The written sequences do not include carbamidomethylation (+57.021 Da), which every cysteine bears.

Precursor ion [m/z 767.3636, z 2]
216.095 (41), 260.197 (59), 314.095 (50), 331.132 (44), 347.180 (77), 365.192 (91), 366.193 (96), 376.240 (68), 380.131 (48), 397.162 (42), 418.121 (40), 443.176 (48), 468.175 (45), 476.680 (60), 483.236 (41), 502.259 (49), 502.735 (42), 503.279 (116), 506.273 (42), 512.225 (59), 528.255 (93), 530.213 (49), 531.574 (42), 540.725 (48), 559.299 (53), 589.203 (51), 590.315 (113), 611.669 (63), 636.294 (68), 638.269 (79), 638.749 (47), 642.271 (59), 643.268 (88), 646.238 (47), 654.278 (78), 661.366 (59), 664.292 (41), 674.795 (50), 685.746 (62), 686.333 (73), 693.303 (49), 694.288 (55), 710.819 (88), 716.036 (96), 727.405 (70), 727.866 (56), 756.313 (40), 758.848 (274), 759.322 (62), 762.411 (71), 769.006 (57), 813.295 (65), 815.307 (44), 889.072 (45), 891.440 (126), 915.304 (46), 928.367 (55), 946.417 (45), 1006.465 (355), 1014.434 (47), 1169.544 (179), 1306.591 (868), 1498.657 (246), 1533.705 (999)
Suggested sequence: LNHYDETASQDLK
Assignment confidence: 99%
Calculated monoisotopic mass: 1532.7107 Da
Share of listed intensity explained: 53%
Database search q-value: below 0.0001
Protein's organism: Schizosaccharomyces pombe
What each peak is:
1533.705,precursor
1306.591,y11
1006.465,y9
758.848,precursor-NH3++
1169.544,y10
891.440,y8
503.279,y4
590.315,y5
528.255,b4
365.192,b3
710.819,y12++
347.180,b3-H2O
260.197,y2

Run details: The specimen is from Schizosaccharomyces pombe 927. The study identifies translational activators (Cbp7, Cbp8) and partners controlling Cytb and Cox1 synthesis in fission yeast mitochondria. cMyc-tagged Cbp7, Mrh5 and Ppr4 were immunoprecipitated from mitochondrial extracts, with an untagged wild type as control, and co-purifying proteins were identified by LC-MS/MS. The sample: material: mitochondria; extract: anti-cMyc immunoprecipitate. Peptides were generated by digestion with trypsin. Instrument used: timsTOF Pro.